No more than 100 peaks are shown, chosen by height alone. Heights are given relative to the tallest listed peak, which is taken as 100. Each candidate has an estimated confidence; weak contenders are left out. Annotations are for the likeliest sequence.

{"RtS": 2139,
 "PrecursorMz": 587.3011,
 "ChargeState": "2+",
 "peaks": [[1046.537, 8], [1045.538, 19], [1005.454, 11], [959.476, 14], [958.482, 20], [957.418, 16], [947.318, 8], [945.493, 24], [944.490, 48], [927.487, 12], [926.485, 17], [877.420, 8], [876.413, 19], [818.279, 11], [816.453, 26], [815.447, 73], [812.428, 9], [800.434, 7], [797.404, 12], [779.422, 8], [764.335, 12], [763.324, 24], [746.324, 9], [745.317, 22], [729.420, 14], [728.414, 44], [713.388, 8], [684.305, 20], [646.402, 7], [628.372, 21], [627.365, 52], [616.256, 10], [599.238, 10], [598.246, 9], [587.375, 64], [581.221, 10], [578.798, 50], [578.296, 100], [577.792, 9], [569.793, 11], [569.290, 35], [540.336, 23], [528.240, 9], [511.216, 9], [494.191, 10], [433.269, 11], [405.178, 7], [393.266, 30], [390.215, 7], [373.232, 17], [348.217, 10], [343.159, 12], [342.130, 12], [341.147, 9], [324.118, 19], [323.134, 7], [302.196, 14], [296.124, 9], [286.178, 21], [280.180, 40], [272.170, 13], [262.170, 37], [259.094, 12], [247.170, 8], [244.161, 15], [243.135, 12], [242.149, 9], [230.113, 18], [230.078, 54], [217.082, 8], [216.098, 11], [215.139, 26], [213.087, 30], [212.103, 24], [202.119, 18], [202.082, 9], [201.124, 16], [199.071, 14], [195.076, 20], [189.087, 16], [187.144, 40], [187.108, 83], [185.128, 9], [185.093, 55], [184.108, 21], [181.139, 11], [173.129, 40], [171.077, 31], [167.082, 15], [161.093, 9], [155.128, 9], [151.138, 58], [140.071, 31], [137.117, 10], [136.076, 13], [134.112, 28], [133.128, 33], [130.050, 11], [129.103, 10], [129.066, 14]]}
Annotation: y1 +K(+4) 151.138; y2 +E 280.180; y3 +L 393.266; y4 +F 540.336; y5 +S 627.365; y6 +T 728.414; y7 +S 815.447; y8 +E 944.490; y9 +T 1045.538; b2 +QT 230.113; y1-H2O 133.128; y1-NH3 134.112; y2-H2O 262.170; y8-H2O 926.485; b2-H2O 212.103; b2-NH3 213.087; b3-H2O 341.147; b3-NH3 342.130; b6-H2O 616.256; b7-H2O 763.324; b8-H2O 876.413; b9-H2O 1005.454; a2 202.119; precursor-H2O^2+ 578.296; precursor-H2O^2+ 13C 578.798; y5 13C 628.372; y6 13C 729.420; y7 13C 816.453; b8-H2O 13C 877.420; y8-H2O 13C 927.487; y8 13C 945.493; y9 13C 1046.537
Call: QTESTSFLEK(+4) - 0.99
PTMs: a SILAC label on K10
Mass error: +1.2 ppm
Intensity explained: 45%
Bond coverage: 9 of 9
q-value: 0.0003
Protein's organism: Homo sapiens
Precursor neutral mass: 1172.588 Da
Residues whose order the peaks leave open: none

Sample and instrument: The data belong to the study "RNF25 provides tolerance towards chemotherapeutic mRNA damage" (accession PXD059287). Biological source: Homo sapiens. The sample: strain: HAP1; material: cells; dose: 5 µM; time: 4 hours; extract: diGly (ubiquitin remnant) peptide enrichment. Cleavage enzyme: trypsin. Acquired on Q Exactive Plus with HCD.